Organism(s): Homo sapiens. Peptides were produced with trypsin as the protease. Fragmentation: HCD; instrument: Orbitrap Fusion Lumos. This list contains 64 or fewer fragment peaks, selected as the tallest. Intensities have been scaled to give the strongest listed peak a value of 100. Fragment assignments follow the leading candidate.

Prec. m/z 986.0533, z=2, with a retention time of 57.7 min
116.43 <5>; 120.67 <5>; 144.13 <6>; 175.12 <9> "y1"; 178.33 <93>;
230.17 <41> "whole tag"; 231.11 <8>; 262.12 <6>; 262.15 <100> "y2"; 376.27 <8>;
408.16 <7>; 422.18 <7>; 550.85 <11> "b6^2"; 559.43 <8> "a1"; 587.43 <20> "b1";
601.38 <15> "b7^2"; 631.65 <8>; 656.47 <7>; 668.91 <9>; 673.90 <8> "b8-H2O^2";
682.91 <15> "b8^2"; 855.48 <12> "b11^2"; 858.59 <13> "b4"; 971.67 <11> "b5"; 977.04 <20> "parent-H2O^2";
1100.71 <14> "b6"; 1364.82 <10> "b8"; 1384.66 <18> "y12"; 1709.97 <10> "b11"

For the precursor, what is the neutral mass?
The calculation (m/z − 1.00728) × 2 returns 1970.092 Da.

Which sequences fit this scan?
(tmt)-K(tmt)SAIIETYVMDSR
Est. probability: 99%
Other contenders: none

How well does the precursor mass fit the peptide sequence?
That is an error of +0.4 ppm, since the calculated m/z is 986.0529.

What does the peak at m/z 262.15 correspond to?
The annotation at m/z 262.15 is y2, which stands for the last 2 residues (SR), charge 1+.

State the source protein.
GRIP1-associated protein 1 (GRIPAP1, Q4V328), residues 746 to 758.

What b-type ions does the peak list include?
b1, b4, b5, b6, b7, b8 and b11.